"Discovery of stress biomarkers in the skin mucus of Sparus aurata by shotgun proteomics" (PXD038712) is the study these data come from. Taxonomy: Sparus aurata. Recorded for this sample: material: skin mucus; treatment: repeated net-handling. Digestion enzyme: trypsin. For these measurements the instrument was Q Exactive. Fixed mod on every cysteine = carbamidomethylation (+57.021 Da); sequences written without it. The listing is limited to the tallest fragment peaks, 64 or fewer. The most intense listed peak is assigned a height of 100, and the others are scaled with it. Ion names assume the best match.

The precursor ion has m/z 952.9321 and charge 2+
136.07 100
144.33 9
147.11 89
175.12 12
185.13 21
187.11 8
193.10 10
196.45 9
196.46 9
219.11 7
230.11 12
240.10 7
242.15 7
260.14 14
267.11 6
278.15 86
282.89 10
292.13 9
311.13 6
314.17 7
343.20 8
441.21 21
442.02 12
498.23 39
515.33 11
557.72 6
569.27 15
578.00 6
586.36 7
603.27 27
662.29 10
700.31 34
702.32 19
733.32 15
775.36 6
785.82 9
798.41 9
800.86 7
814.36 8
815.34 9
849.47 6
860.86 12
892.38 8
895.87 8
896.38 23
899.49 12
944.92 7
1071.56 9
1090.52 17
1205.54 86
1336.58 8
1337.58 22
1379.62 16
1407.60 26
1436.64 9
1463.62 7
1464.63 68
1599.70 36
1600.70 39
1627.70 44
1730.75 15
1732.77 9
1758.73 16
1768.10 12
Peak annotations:
  136.07 imm Y
  147.11 y1
  278.15 y2
  1205.54 b10
  1464.63 b13
  1627.70 b14
  1600.70 a14 13C
  498.23 y4
  1599.70 a14
  700.31 y6
  603.27 b10++
  896.38 y15++
  185.13 b2
  441.21 y3
  1090.52 b9
  1758.73 b15
  1730.75 a15
  569.27 y5
  260.14 y2-H2O
  860.86 y14++
  798.41 b7
  292.13 int(AGY)
  815.34 y7
  1436.64 a13
  1336.58 b11
  314.17 b3
  1463.62 y12
Best hit: LAEQAERYEDMAGYMK
Estimated probability: 0.99
Competing matches: none
Theoretical neutral mass: 1903.8444 Da; Precursor mass error: +2.7 ppm; Intensity explained: 70%; Backbone bonds with an ion: 12 of 15; From protein: 14-3-3 domain-containing protein (ywhaq, A0A671YPV9); Position in protein: 13-28; Observed mass: 1903.850 Da; Order not shown by the fragments: A5-R7, Y8-E9